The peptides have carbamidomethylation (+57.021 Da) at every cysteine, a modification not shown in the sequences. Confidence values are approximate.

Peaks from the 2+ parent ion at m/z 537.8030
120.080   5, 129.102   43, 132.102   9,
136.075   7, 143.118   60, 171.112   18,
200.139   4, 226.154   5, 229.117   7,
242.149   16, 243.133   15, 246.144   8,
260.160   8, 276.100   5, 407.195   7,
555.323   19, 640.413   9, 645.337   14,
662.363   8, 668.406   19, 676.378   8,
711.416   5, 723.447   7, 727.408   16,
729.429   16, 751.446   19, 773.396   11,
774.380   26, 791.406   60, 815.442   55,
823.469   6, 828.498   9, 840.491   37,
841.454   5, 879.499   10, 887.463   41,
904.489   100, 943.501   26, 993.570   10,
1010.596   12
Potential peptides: {"GLLDRIM[Oxidation]QL": "99%"}
Modifications: oxidation on M7
Theoretical neutral mass: 1073.5903 Da
Mass error: +1.1 ppm
Explained intensity: 79%
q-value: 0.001
Source protein: Phenylalanine--tRNA ligase beta subunit (FARSB, Q9NSD9)
Measured neutral mass: 1073.591 Da
Residues the ladder does not order: G1-L2
Labelled peaks:
m/z 132.102: y1
m/z 143.118: a2
m/z 171.112: b2
m/z 229.117: internal LD
m/z 242.149: y2-H2O
m/z 243.133: y2-NH3
m/z 260.160: y2
m/z 276.100: internal M[Oxidation]Q
m/z 407.195: y3
m/z 555.323: b5
m/z 640.413: a6
m/z 668.406: b6
m/z 676.378: y5
m/z 727.408: y6-CH4SO
m/z 751.446: b7-CH4SO
m/z 773.396: y6-H2O
m/z 774.380: y6-NH3
m/z 791.406: y6
m/z 815.442: b7
m/z 840.491: y7-CH4SO
m/z 879.499: b8-CH4SO
m/z 887.463: y7-NH3
m/z 904.489: y7
m/z 943.501: b8

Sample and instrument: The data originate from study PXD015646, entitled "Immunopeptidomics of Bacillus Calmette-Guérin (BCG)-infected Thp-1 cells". Sample conditions: organism: Homo sapiens infected with Mycobacterium bovis BCG; strain: THP-1; material: macrophage-like cells (PMA-differentiated); treatment: infection with BCG-GFP; extract: HLA class I-bound peptides (W6/32 immunoprecipitation); fraction: pooled even HPLC fractions. No enzymatic digestion preceded the measurement of these peptides. Acquisition was done on Orbitrap Fusion Lumos.